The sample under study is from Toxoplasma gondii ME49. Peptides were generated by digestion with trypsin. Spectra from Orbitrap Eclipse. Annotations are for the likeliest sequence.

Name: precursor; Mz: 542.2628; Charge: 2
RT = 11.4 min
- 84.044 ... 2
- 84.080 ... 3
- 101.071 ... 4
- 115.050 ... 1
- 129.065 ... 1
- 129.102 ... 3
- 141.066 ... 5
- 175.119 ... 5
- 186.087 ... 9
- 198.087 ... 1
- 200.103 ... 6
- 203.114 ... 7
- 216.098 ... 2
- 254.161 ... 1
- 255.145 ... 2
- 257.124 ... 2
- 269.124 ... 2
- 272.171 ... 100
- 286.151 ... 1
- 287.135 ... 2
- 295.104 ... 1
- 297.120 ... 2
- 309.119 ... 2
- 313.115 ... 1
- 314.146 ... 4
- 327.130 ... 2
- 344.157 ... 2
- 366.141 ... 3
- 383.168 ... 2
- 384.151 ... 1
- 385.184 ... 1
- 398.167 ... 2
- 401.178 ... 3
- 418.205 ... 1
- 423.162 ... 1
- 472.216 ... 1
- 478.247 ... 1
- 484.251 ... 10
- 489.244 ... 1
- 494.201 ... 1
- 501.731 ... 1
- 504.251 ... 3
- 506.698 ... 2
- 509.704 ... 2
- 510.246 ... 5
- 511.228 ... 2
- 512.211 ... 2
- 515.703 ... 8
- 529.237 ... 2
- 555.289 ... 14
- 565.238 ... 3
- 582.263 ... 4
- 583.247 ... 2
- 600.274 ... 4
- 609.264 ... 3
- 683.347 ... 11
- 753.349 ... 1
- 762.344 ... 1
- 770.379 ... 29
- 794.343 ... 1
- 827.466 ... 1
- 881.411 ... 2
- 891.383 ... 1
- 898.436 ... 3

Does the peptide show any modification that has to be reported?
No, none.

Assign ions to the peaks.
m/z 175.12: y1
m/z 272.17: y2
m/z 484.25: y4
m/z 555.29: y5
m/z 683.35: y6
m/z 770.38: y7
m/z 898.44: y8
m/z 115.05: b2
m/z 186.09: b3
m/z 314.15: b4
m/z 401.18: b5
m/z 529.24: b6
m/z 600.27: b7
m/z 254.16: y2-H2O
m/z 255.15: y2-NH3
m/z 753.35: y7-NH3
m/z 881.41: y8-NH3
m/z 297.12: b4-NH3
m/z 383.17: b5-H2O
m/z 384.15: b5-NH3
m/z 511.23: b6-H2O
m/z 512.21: b6-NH3
m/z 582.26: b7-H2O
m/z 583.25: b7-NH3
m/z 794.34: b9-H2O
m/z 286.15: a4
m/z 129.07: internal-GA
m/z 198.09: internal-QS-H2O
m/z 200.10: internal-AQ
m/z 216.10: internal-QS
m/z 257.12: internal-GAQ
m/z 269.12: internal-AQS-H2O
m/z 287.14: internal-AQS
m/z 344.16: internal-QSQ
m/z 84.04: Q-NH3 immonium
m/z 101.07: Q immonium

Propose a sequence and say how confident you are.
GGAQSQAPDPR - near certain